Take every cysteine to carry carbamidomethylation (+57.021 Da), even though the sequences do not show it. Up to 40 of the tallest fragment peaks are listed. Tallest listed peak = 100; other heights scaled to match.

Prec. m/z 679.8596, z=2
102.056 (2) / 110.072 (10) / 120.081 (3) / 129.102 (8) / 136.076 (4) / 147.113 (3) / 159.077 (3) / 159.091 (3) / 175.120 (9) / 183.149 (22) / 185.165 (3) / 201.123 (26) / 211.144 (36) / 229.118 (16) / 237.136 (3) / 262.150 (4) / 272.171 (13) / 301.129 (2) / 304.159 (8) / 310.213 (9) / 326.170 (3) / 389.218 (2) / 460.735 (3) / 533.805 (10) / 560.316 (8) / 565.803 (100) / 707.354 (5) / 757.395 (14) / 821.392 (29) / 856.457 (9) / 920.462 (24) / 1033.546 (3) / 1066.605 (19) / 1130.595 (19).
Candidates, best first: {"VEPLVNM[Oxidation]GQISR": "99%"}
Modified residues: oxidation on M7 | Molecular formula: C57H99N17O19S | Precursor mass error: +1.7 ppm | Explained intensity: 83% | Backbone bonds with an ion: 8 of 11 | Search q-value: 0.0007 | Measured neutral mass: 1357.705 Da | Order not shown by the fragments: V1-E2, G8-I10
What each peak is: 102.056 (imm(E)), 175.120 (y1), 183.149 (internal-PL-28), 201.123 (a2), 211.144 (internal-PL), 229.118 (b2), 262.150 (y2), 310.213 (internal-PLV), 326.170 (b3), 460.735 (y8^2), 533.805 (y10-64^2), 560.316 (y5), 565.803 (y10^2), 707.354 (y6), 757.395 (y7-64), 821.392 (y7), 920.462 (y8), 1033.546 (y9), 1066.605 (y10-64), 1130.595 (y10)

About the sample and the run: Digestion enzyme: trypsin. Which instrument? Q Exactive HF.